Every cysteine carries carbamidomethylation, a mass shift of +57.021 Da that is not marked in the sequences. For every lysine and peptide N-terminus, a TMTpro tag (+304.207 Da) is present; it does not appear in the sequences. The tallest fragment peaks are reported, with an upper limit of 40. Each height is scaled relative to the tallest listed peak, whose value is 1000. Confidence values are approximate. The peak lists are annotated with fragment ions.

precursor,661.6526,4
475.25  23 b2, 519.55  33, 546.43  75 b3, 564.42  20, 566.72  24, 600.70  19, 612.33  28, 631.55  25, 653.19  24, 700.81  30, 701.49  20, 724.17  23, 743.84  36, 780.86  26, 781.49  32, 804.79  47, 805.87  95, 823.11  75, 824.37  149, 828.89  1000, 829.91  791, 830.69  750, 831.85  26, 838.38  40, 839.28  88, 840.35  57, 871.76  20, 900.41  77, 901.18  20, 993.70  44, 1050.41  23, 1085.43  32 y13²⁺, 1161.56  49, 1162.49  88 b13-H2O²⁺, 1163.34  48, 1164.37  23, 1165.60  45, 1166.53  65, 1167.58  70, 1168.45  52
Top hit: GIALWGGEKFKQIQR
Reliability: 0.90
Runners-up: nothing close
Mods: only the fixed ones; Theoretical neutral mass: 2642.5842 Da; Precursor mass error: -1.1 ppm; Matched intensity: 5%; From protein: Eukaryotic translation initiation factor 3 subunit B (EIF3B, P55884); Residues: 356-370; Protein's organism: Homo sapiens; Neutral mass: 2642.581 Da; Order not fixed by the main ion series: G1-I2, L4-R15

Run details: The specimen is from Homo sapiens. Experimental condition: strain: HEK293T; material: cell lysate, soluble fraction after heating; treatment: thermal gradient 42-62 °C (PISA); fraction: 2. Proteins were subjected to digestion with trypsin. MS/MS on Orbitrap Eclipse, fragmentation by CID. The fragment scans are low resolution (about ±0.5 m/z).